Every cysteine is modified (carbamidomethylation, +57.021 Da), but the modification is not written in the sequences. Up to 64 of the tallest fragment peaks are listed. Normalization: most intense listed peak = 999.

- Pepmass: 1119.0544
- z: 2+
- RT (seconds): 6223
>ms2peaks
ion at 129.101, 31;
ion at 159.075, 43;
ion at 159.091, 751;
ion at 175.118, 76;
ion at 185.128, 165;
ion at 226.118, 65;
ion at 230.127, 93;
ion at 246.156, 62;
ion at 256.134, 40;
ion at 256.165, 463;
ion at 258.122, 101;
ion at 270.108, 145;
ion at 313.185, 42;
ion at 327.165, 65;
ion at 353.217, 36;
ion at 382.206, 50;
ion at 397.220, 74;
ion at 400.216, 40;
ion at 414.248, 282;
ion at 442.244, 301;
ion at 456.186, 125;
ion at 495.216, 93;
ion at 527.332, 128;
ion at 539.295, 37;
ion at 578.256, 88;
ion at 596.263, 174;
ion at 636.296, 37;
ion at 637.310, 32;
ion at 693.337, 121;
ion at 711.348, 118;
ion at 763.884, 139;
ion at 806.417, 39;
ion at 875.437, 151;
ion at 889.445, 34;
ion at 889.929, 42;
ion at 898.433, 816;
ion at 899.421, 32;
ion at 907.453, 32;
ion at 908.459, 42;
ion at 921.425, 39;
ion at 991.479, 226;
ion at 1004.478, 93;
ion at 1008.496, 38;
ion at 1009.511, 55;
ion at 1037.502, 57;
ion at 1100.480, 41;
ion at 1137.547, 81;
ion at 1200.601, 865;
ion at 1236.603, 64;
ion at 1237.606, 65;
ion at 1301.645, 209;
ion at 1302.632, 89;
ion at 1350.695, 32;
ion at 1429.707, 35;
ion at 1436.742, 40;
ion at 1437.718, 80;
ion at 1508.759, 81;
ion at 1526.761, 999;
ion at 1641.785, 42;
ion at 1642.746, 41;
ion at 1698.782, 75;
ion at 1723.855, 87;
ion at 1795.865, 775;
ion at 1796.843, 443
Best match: ALAWPGDPQTPVESCTPALAR
Confidence: near certain
Could also be: none in contention
Modified residues: only the fixed ones; Formula: C98H153N27O31S; Intensity explained: 81%; Bond coverage: 14 of 20; Order not fixed by the main ion series: A1-L2, P11-V12, S14-T16, P17-L19
Annotation:
  1526.761 y14+
  1200.601 y11+
  898.433 y17++
  1795.865 y17+
  159.091 imm(W)
  256.165 b3+
  442.244 b4+
  414.248 a4+
  991.479 y18++
  1301.645 y12+
  596.263 int PGDPQT
  185.128 b2+
  875.437 y8+
  270.108 int PGD
  763.884 y14++
  527.332 y5+
  456.186 int WPGD
  693.337 b7-H2O+
  711.348 b7+
  258.122 int AW
  1004.478 y9+
  495.216 int PGDPQ
  230.127 int AW-CO
  1508.759 y14-H2O+
  175.118 y1+
  327.165 int PQT
  226.118 int PQ
  246.156 y2+
  1037.502 b10+
  1009.511 a10+
  889.929 y17-NH3++
  1641.785 y15+
  539.295 b5+
  353.217 int PALA
  1429.707 y13+

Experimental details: The enzyme used for digestion was trypsin. Acquisition: HCD on Orbitrap Exploris 480.